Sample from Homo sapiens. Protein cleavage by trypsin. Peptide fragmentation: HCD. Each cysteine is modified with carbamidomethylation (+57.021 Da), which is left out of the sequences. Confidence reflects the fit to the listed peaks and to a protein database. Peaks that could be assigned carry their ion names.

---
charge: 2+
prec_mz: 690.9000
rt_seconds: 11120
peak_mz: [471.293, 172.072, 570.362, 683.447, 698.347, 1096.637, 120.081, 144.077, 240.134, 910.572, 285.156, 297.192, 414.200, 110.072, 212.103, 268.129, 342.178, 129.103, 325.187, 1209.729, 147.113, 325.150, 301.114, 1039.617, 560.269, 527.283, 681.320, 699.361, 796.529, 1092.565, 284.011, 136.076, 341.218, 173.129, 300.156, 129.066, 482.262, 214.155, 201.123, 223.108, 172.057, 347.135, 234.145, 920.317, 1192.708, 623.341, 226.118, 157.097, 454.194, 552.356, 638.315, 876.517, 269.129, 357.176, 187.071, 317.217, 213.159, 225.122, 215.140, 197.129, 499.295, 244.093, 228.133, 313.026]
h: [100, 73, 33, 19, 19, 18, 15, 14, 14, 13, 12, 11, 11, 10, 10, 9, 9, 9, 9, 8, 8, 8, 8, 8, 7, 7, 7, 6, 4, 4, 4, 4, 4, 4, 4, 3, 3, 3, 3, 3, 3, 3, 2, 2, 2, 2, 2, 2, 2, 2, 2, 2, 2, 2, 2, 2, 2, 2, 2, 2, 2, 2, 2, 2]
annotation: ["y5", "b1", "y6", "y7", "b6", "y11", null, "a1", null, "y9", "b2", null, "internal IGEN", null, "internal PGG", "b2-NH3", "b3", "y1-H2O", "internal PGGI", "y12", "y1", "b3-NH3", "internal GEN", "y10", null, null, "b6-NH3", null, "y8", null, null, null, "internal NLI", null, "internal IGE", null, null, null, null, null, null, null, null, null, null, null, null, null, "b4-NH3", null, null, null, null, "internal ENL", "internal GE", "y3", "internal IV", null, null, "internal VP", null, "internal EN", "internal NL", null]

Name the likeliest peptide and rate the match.
(+43.01)-QIGENLIVPGGIK, almost certain, 99%

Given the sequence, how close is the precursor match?
m/z calculated: 690.8959. Resulting error: +5.9 ppm.